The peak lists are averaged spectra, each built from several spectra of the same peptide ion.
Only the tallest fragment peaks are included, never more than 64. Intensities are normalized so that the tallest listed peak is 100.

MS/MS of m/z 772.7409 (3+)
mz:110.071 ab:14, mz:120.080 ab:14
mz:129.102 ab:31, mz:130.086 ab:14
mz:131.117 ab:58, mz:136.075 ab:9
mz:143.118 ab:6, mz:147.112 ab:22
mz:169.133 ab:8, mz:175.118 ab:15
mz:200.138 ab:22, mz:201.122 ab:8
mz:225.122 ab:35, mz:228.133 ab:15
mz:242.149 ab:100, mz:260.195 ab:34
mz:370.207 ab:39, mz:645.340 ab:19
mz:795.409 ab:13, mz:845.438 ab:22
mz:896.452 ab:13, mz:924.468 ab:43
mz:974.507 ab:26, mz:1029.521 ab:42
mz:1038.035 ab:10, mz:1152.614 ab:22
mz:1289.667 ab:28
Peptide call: LQQVGTTGEIHDYTALISELK
Match confidence: fairly high
Modified residues: none; Share of listed intensity explained: 79%; Bond coverage: 8 of 20; Taxon: Escherichia coli; Stretches of unproven order: L1-Q2, G5-T6, T7-I10, D12-E19
Peak assignments: 110.071 [imm(H)]; 129.102 [y1-H2O]; 130.086 [y1-NH3]; 136.075 [imm(Y)]; 147.112 [y1]; 200.138 [internal-QV-CO]; 201.122 [internal-IS]; 225.122 [b2-NH3]; 228.133 [internal-QV]; 242.149 [b2]; 260.195 [y2]; 370.207 [b3]; 645.340 [y11++]; 845.438 [y15++]; 896.452 [b9-H2O]; 924.468 [y17++]; 1029.521 [y19-NH3++]; 1038.035 [y19++]; 1152.614 [y10]; 1289.667 [y11]

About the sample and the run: The specimen is from Escherichia coli. Fragmentation technique: HCD.